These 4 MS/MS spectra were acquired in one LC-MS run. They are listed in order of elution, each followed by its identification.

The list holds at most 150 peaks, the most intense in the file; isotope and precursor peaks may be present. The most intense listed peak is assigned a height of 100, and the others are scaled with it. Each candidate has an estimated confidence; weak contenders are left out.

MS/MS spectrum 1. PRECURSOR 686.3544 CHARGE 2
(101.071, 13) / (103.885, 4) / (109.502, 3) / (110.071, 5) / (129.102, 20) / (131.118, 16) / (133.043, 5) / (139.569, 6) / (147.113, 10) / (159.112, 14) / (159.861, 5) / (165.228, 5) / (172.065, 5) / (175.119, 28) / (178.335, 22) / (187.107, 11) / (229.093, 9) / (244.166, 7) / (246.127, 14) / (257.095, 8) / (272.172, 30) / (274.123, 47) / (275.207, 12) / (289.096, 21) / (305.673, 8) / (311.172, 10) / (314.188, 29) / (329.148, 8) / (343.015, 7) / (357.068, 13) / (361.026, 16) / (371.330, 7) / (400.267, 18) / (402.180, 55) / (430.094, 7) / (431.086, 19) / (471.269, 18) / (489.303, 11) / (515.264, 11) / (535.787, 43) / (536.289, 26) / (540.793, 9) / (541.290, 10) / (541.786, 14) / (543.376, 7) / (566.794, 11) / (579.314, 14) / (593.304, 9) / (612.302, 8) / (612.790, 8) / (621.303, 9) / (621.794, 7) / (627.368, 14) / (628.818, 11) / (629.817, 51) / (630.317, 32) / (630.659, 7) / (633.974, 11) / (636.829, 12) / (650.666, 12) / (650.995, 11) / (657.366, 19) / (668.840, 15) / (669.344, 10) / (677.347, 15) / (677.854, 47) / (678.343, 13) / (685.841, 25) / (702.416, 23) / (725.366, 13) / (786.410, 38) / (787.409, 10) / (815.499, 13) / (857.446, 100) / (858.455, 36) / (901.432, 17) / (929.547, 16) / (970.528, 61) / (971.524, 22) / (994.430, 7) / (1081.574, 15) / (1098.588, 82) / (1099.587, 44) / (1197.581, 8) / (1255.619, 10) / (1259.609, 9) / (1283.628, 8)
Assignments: 175.119 -> y1, 272.172 -> y2, 400.267 -> y3, 657.366 -> y5, 786.410 -> y6, 857.446 -> y7, 970.528 -> y8, 1098.588 -> y9, 629.817 -> y10^2+, 274.123 -> b2, 402.180 -> b3, 515.264 -> b4, 1197.581 -> b10, 540.793 -> y9-H2O^2+, 541.290 -> y9-NH3^2+, 621.303 -> y10-NH3^2+, 246.127 -> a2, 677.347 -> prec-H2O^2+, 289.096 -> C(+57.02)Q internal, 329.148 -> AEQ internal, 101.071 -> immonium Q, 133.043 -> immonium C(cam), 630.317 -> y10^2+ iso1, 787.409 -> y6 iso1, 858.455 -> y7 iso1, 971.524 -> y8 iso1, 1099.587 -> y9 iso1
Sequences that fit:
#1 IC(+57.02)QIAEQEKPR (99%)
Mods: carbamidomethylation on C2
Precursor error: -2.5 ppm
Intensity explained: 51%
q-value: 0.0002
Source protein: DNA repair protein RadA (radA, Q9KPM4)
Protein positions: 161-171
Protein's organism: Vibrio cholerae

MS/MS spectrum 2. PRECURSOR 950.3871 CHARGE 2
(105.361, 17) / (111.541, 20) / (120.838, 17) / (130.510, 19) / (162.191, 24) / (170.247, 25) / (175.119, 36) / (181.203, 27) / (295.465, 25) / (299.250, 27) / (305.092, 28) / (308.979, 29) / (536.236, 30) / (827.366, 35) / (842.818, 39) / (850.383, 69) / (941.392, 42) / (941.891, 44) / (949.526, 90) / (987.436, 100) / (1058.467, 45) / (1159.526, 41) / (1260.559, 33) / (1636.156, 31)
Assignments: 175.119 -> y1, 850.383 -> y7, 987.436 -> y8, 1058.467 -> y9, 1159.526 -> y10, 1260.559 -> y11, 305.092 -> b3, 941.392 -> prec-H2O^2+, 941.891 -> prec-H2O^2+ iso1
Sequences that fit:
#1 C(+57.02)SGGYDTTAHNSLC(+57.02)SNR (90%)
Mods: carbamidomethylation on C1 and carbamidomethylation on C14
Precursor error: -2.1 ppm
Intensity explained: 49%
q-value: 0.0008
Source protein: DUF3466 family protein (VC_1485, Q9KRZ8)
Protein positions: 495-511
Protein's organism: Vibrio cholerae

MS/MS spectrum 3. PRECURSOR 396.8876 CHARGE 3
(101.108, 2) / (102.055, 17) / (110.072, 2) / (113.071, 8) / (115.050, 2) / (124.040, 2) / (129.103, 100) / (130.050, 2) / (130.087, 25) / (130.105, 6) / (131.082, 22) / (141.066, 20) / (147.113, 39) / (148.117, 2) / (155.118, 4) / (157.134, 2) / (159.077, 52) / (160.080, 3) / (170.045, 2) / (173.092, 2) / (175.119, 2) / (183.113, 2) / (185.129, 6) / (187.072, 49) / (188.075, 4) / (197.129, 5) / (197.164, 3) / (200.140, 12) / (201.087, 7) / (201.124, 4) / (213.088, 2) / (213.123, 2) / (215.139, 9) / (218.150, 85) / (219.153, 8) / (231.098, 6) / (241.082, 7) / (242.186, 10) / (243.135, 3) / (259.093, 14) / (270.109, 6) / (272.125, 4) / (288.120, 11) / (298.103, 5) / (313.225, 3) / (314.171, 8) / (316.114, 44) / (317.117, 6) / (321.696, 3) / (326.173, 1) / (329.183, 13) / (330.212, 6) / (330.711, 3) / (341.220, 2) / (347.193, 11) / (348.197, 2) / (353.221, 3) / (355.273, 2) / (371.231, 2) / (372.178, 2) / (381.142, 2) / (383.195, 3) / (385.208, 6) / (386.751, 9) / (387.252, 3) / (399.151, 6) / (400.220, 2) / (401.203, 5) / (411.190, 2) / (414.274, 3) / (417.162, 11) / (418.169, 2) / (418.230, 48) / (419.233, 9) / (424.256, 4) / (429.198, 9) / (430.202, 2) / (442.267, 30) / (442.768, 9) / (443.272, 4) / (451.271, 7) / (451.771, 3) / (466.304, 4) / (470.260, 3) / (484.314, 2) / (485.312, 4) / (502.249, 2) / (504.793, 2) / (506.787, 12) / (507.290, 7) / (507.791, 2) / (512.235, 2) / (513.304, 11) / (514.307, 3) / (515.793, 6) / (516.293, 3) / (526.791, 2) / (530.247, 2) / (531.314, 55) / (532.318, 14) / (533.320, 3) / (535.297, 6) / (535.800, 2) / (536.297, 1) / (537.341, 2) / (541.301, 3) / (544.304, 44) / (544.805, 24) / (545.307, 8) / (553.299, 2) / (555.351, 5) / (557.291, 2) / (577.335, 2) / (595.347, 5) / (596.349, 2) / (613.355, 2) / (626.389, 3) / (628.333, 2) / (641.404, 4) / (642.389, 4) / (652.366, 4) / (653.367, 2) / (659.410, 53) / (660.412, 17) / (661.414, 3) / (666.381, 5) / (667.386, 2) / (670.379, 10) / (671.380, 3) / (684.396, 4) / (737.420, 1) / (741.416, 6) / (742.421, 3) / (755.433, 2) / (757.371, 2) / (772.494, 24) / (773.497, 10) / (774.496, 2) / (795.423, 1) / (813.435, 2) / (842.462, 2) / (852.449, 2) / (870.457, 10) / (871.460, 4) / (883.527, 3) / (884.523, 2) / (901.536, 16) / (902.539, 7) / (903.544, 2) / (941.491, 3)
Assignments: 147.113 -> y1, 218.150 -> y2, 347.193 -> y3, 418.230 -> y4, 531.314 -> y5, 659.410 -> y6, 330.212 -> y6^2+, 772.494 -> y7, 386.751 -> y7^2+, 901.536 -> y8, 451.271 -> y8^2+, 515.793 -> y9^2+, 544.304 -> y10^2+, 159.077 -> b2, 288.120 -> b3, 417.162 -> b4, 530.247 -> b5, 842.462 -> b8, 129.103 -> y1-H2O, 130.087 -> y1-NH3, 200.140 -> y2-H2O, 201.124 -> y2-NH3, 329.183 -> y3-H2O, 400.220 -> y4-H2O, 401.203 -> y4-NH3, 513.304 -> y5-H2O, 641.404 -> y6-H2O, 642.389 -> y6-NH3, 321.696 -> y6-NH3^2+, 883.527 -> y8-H2O, 442.267 -> y8-H2O^2+, 506.787 -> y9-H2O^2+, 535.297 -> y10-H2O^2+, 141.066 -> b2-H2O, 270.109 -> b3-H2O, 399.151 -> b4-H2O, 512.235 -> b5-H2O, 131.082 -> a2, 502.249 -> a5, 157.134 -> IA-CO internal, 173.092 -> AE-CO internal, 185.129 -> IA internal, 187.072 -> GE internal, 201.087 -> AE internal, 215.139 -> EI-CO internal, 231.098 -> EE-CO internal, 241.082 -> EE-H2O internal, 242.186 -> IK internal, 243.135 -> EI internal, 259.093 -> EE internal, 272.125 -> AEA internal, 298.103 -> GEE-H2O internal, 313.225 -> KIA internal, 314.171 -> IAE internal, 316.114 -> GEE internal, 353.221 -> EIK-H2O internal, 355.273 -> IKI internal, 371.231 -> EIK internal, 372.178 -> EEI internal, 385.208 -> IAEA internal, 429.198 -> GEEI internal, 484.314 -> EIKI internal, 101.108 -> immonium K, 102.055 -> immonium E, 130.105 -> y1-H2O iso1, 148.117 -> y1 iso1, 160.080 -> b2 iso1, 188.075 -> GE internal iso1, 219.153 -> y2 iso1, 317.117 -> GEE internal iso1, 330.711 -> y6^2+ iso1, 348.197 -> y3 iso1, 387.252 -> y7^2+ iso1, 418.169 -> b4 iso1, 419.233 -> y4 iso1, 430.202 -> GEEI internal iso1, 442.768 -> y8-H2O^2+ iso1, 443.272 -> y8-H2O^2+ iso2, 451.771 -> y8^2+ iso1, 507.290 -> y9-H2O^2+ iso1, 507.791 -> y9-H2O^2+ iso2, 514.307 -> y5-H2O iso1, 516.293 -> y9^2+ iso1, 532.318 -> y5 iso1, 533.320 -> y5 iso2, 535.800 -> y10-H2O^2+ iso1, 536.297 -> y10-H2O^2+ iso2, 544.805 -> y10^2+ iso1, 545.307 -> y10^2+ iso2, 660.412 -> y6 iso1, 661.414 -> y6 iso2, 773.497 -> y7 iso1, 774.496 -> y7 iso2, 884.523 -> y8-H2O iso1, 902.539 -> y8 iso1, 903.544 -> y8 iso2
Sequences that fit:
#1 TGEEIKIAEAK (99%)
Mods: none
Precursor error: +1.0 ppm
Intensity explained: 88%
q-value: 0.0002
Source protein: DNA-binding protein HU-beta (hupB, Q9KQS9)
Protein positions: 65-75
Protein's organism: Vibrio cholerae

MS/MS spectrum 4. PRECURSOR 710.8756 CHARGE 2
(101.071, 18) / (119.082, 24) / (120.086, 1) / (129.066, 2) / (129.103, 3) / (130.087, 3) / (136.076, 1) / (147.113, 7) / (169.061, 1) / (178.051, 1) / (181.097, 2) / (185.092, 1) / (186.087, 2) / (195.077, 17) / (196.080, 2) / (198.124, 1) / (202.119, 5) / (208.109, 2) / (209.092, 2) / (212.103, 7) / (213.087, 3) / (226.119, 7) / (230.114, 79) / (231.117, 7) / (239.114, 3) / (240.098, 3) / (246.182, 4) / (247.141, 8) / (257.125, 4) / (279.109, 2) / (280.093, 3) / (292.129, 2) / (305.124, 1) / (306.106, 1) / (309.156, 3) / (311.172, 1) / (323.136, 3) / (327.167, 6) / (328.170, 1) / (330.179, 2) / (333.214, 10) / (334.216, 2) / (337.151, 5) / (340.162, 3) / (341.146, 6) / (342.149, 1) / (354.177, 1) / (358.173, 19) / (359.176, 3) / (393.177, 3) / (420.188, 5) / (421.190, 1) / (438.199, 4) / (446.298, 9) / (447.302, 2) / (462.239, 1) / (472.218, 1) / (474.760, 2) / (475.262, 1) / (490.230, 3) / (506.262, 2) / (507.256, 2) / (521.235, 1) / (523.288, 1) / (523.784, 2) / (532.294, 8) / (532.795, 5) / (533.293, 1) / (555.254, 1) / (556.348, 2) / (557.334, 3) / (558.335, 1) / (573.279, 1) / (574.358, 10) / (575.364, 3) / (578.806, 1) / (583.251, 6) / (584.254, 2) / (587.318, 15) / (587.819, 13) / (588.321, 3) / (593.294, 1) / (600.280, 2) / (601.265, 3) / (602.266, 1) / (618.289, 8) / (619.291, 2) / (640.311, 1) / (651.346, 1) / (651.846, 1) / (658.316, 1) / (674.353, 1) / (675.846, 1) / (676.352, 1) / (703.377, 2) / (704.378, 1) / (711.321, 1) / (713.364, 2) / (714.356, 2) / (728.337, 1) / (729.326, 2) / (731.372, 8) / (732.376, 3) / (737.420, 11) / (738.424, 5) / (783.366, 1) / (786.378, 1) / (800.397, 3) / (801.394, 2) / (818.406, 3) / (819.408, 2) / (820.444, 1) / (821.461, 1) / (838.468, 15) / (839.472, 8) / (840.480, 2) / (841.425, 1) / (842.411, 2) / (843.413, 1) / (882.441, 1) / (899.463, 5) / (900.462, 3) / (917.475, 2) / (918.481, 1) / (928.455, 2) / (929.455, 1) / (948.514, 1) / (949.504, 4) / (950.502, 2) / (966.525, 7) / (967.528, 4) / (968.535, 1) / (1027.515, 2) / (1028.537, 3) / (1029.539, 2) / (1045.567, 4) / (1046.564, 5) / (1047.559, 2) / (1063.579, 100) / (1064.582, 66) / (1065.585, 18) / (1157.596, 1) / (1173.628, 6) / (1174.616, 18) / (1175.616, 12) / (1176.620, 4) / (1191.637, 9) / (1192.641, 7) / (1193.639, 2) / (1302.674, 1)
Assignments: 147.113 -> y1, 246.182 -> y2, 333.214 -> y3, 446.298 -> y4, 574.358 -> y5, 737.420 -> y6, 838.468 -> y7, 966.525 -> y8, 1063.579 -> y9, 532.294 -> y9^2+, 1191.637 -> y10, 230.114 -> b2, 358.173 -> b3, 129.103 -> y1-H2O, 130.087 -> y1-NH3, 556.348 -> y5-H2O, 557.334 -> y5-NH3, 948.514 -> y8-H2O, 949.504 -> y8-NH3, 474.760 -> y8-H2O^2+, 1045.567 -> y9-H2O, 523.288 -> y9-H2O^2+, 523.784 -> y9-NH3^2+, 1173.628 -> y10-H2O, 1174.616 -> y10-NH3, 587.318 -> y10-H2O^2+, 1302.674 -> y11-NH3, 651.346 -> y11-H2O^2+, 212.103 -> b2-H2O, 213.087 -> b2-NH3, 340.162 -> b3-H2O, 341.146 -> b3-NH3, 438.199 -> b4-NH3, 202.119 -> a2, 330.179 -> a3, 198.124 -> QP-CO internal, 226.119 -> QP internal, 257.125 -> QQ internal, 292.129 -> YQ internal, 309.156 -> PQT-H2O internal, 327.167 -> PQT internal, 354.177 -> QQP internal, 393.177 -> QTY internal, 490.230 -> PQTY internal, 506.262 -> TYQL internal, 521.235 -> QTYQ internal, 618.289 -> PQTYQ internal, 731.372 -> PQTYQL internal, 101.071 -> immonium Q, 136.076 -> immonium Y, 231.117 -> b2 iso1, 328.170 -> PQT internal iso1, 334.216 -> y3 iso1, 342.149 -> b3-NH3 iso1, 359.176 -> b3 iso1, 447.302 -> y4 iso1, 475.262 -> y8-H2O^2+ iso1, 532.795 -> y9^2+ iso1, 533.293 -> y9^2+ iso2, 558.335 -> y5-NH3 iso1, 575.364 -> y5 iso1, 587.819 -> y10-H2O^2+ iso1, 588.321 -> y10-H2O^2+ iso2, 619.291 -> PQTYQ internal iso1, 651.846 -> y11-H2O^2+ iso1, 732.376 -> PQTYQL internal iso1, 738.424 -> y6 iso1, 839.472 -> y7 iso1, 840.480 -> y7 iso2, 950.502 -> y8-NH3 iso1, 967.528 -> y8 iso1, 968.535 -> y8 iso2, 1046.564 -> y9-H2O iso1, 1047.559 -> y9-H2O iso2, 1064.582 -> y9 iso1, 1065.585 -> y9 iso2, 1175.616 -> y10-NH3 iso1, 1176.620 -> y10-NH3 iso2, 1192.641 -> y10 iso1, 1193.639 -> y10 iso2
Sequences that fit:
#1 TQQPQTYQLSVK (99%)
Mods: none
Precursor error: +0.6 ppm
Intensity explained: 78%
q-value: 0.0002
Source protein: FixG-related protein (VC_0036, Q9KVV3)
Protein positions: 420-431
Protein's organism: Vibrio cholerae

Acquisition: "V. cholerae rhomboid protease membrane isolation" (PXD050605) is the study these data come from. organism=Vibrio cholerae O1 biovar El Tor str. N16961. Conditions of this sample: strain: N16961; material: membrane fraction; fraction: gel band 10. The proteins had been digested by trypsin. The mass spectrometer was Orbitrap Fusion Lumos.